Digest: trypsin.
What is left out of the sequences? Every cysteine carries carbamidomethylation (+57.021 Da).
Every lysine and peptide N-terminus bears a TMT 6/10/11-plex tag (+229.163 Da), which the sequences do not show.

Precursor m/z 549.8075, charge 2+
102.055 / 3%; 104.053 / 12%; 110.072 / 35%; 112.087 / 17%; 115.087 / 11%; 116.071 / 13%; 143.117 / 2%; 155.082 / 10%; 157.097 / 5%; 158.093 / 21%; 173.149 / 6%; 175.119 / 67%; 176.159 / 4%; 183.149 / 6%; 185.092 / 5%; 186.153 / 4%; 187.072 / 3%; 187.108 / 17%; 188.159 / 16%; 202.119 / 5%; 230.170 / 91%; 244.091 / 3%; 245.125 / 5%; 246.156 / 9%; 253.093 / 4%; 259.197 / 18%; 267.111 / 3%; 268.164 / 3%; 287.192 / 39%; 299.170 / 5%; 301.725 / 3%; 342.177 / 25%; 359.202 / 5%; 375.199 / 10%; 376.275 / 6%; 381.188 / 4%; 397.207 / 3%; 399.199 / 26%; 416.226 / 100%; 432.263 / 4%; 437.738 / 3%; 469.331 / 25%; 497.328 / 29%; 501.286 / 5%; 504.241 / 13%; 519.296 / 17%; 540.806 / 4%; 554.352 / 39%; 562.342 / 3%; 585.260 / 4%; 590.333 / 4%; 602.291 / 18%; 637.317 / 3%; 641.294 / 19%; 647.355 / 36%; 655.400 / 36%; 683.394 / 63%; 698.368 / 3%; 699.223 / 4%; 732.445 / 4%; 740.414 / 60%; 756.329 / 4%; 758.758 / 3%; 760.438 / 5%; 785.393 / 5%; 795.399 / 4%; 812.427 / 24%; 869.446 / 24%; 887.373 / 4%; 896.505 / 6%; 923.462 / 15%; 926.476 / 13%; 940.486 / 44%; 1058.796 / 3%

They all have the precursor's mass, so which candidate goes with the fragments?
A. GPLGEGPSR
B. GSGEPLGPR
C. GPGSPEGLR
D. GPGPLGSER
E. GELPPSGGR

A, namely GPLGEGPSR.

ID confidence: very high
Annotated peaks:
y1+	175.119
y3+	359.202
y4+	416.226
y6+	602.291
y8+	812.427
b1+	287.192
b3+	497.328
b4+	554.352
b5+	683.394
b6+	740.414
y1-NH3+	158.093
y2-NH3+	245.125
y3-NH3+	342.177
y4-NH3+	399.199
y6-NH3+	585.260
y8-NH3+	795.399
a1+	259.197
a3+	469.331
a5+	655.400
parent-H2O++	540.806
GP internal	155.082
PS-CO internal	157.097
PS internal	185.092
GE internal	187.072
GEG internal	244.091
PLG internal	268.164
PLGE internal	397.207
immonium E	102.055
immonium R-NH3	112.087
intact tag	230.170